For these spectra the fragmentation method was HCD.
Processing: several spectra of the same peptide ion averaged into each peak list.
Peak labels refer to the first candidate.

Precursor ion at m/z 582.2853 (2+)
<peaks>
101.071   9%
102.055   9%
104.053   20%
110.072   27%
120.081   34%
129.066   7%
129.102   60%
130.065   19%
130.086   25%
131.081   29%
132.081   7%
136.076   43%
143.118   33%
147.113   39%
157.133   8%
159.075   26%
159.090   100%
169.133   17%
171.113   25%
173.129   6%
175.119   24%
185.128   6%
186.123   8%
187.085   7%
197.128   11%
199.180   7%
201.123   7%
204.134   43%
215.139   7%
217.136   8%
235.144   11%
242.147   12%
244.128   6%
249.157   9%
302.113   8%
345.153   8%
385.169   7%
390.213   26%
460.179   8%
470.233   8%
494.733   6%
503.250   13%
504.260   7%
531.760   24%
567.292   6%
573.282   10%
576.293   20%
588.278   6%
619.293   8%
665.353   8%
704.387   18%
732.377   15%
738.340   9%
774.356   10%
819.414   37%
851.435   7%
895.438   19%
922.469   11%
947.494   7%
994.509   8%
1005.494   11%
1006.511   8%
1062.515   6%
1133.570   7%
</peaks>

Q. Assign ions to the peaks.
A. y1 at 147.113 | y2 at 204.134 | y3 at 390.213 | y4 at 576.293 | y5 at 704.387 | y6 at 819.414 | y7 at 1005.494 | y7^2+ at 503.250 | y8 at 1062.515 | y8^2+ at 531.760 | b2 at 159.075 | b3 at 345.153 | b4 at 460.179 | b5 at 588.278 | b6 at 774.356 | y1-H2O at 129.102 | y1-NH3 at 130.086 | y2-H2O at 186.123 | y7-NH3^2+ at 494.733 | a2 at 131.081 | precursor-H2O^2+ at 573.282 | DK internal at 244.128 | WD internal at 302.113 | W immonium at 159.090 | y7 13C at 1006.511

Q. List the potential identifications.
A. TGWDKWWGK [firm, 99%]